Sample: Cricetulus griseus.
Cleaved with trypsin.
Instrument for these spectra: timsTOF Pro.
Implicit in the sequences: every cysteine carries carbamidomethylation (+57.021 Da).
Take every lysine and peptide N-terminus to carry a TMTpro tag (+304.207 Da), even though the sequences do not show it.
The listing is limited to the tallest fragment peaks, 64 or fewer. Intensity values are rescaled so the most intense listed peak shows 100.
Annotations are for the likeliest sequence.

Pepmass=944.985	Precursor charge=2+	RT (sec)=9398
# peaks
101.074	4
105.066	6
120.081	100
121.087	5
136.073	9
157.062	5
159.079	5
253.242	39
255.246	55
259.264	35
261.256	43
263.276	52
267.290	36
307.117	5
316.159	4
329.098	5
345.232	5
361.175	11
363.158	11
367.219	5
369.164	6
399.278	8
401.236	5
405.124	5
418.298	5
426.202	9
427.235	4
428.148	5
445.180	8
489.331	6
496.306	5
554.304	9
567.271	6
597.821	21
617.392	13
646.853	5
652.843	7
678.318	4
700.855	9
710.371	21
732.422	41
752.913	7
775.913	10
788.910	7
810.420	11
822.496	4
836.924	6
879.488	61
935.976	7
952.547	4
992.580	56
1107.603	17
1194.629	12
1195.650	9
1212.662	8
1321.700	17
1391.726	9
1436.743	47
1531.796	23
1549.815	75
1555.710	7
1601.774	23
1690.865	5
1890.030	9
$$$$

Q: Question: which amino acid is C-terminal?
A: That is tyrosine (Y).

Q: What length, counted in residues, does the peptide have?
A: Number of residues: 14.

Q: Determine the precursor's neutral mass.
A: 1887.955 Da, i.e. (m/z − 1.00728) × 2.

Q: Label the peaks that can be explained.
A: 567.271 -> y5+; 418.298 -> b1+; 489.331 -> b2+; 617.392 -> b3+; 732.422 -> b4+; 879.488 -> b5+; 992.580 -> b6+; 1107.603 -> b7+; 1194.629 -> b8+; 1436.743 -> b10+; 1549.815 -> b11+; 678.318 -> y6-NH3+; 1531.796 -> b11-H2O+; 1690.865 -> b13-NH3+; 935.976 -> parent-H2O++; 120.081 -> imm. F; 136.073 -> imm. Y

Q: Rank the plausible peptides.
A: LAQDFLDSQNLSAY [99%]

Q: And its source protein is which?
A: Dipeptidyl peptidase 3 (H671_3g10129, A0A061IAX6), residues 208 to 221 (shared; other genes: 1).

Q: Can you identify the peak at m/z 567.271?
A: m/z 567.271 is labelled y5+, which refers to the last 5 residues (NLSAY), charge 1+.

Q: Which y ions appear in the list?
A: y5.